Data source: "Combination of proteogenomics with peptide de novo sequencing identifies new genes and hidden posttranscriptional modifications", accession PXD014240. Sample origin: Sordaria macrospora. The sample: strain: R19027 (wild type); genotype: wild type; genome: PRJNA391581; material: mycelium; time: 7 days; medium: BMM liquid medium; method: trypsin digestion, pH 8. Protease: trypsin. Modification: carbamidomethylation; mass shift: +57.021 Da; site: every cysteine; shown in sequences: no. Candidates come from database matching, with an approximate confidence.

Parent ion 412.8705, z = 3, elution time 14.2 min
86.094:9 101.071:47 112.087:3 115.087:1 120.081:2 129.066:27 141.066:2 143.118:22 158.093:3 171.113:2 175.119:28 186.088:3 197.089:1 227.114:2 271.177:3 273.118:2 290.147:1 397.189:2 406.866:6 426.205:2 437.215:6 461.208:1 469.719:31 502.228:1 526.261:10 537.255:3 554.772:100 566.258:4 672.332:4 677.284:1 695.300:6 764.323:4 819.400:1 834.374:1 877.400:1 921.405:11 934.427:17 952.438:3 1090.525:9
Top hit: GAGISREEFDR
Posterior probability: 0.99
PTMs: none; Chemical formula: C51H81N17O19; Cleavages seen: 9 of 10; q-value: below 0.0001; Source protein: Uncharacterized protein (SMACR_00333, A0A8S9A896); Position in protein: 402-412; Observed mass: 1235.590 Da
What each peak is: y1 +R 175.119, y2 +D 290.147, y3 +F 437.215, y4 +E 566.258, y5 +E 695.300, y6(2+) +R 426.205, y7(2+) +S 469.719, y8(2+) +I 526.261, y9(2+) +G 554.772, b2 +GA 129.066, b3 +G 186.088, y2-NH3 273.118, y5-H2O 677.284, y6-NH3 834.374, y7-NH3 921.405, y7-NH3(2+) 461.208, y9-H2O 1090.525, a2 101.071, a3 158.093, p-H2O(3+) 406.866, int GI-CO 143.118, int GI 171.113, int SREE 502.228, imm L/I 86.094, imm R-NH3 112.087, imm F 120.081